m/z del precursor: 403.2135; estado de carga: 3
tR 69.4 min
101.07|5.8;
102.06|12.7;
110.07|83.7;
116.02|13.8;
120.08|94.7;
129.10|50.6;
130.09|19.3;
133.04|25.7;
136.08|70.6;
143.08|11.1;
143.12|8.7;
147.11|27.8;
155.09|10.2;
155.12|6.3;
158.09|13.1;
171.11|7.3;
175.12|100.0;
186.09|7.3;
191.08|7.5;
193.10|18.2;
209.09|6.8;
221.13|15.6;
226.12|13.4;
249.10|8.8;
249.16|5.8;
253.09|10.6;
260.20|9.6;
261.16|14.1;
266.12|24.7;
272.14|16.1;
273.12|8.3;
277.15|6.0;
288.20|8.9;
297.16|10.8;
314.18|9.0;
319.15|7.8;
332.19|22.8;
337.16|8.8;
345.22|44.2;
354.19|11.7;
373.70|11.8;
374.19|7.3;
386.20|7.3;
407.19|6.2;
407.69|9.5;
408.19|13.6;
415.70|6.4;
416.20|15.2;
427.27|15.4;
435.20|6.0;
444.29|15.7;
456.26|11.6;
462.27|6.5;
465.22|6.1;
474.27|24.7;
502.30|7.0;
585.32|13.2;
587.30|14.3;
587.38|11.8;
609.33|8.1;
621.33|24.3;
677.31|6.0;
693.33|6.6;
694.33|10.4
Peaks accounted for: 101.07 = immonium Q | 102.06 = immonium E | 120.08 = immonium F | 133.04 = immonium C(cam) | 158.09 = y1-NH3 | 175.12 = y1 | 288.20 = y2 | 297.16 = b3-NH3 | 314.18 = b3 | 345.22 = y3 | 427.27 = b4 | 456.26 = y4-H2O | 474.27 = y4 | 587.30 = b5 | 621.33 = y5
Interpretation: KGQLC[Carbamidomethyl]FEGLR - 99%
PTMs: carbamidomethylation on C5
Calculated monoisotopic mass: 1206.6179 Da
Precursor mass error: +0.6 ppm
Matched intensity: 37%
Bonds covered: 7 of 9
Protein's organism: Mus musculus
Apparently also in the isolation window: HQAQIDHYLGLANK, charge 4, m/z 402.71; its peaks: 147.11 = y1 | 261.16 = y2 | 266.12 = b2 | 332.19 = y3 | 337.16 = b3 | 465.22 = b4 | 502.30 = y5 | 693.33 = b6

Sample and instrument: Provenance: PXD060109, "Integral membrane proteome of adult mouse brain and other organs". The analysed material came from Mus musculus. The sample: genotype: wild type; material: forebrain; extract: integral membrane fraction (carbonate-extracted); time: adult. Digest: trypsin.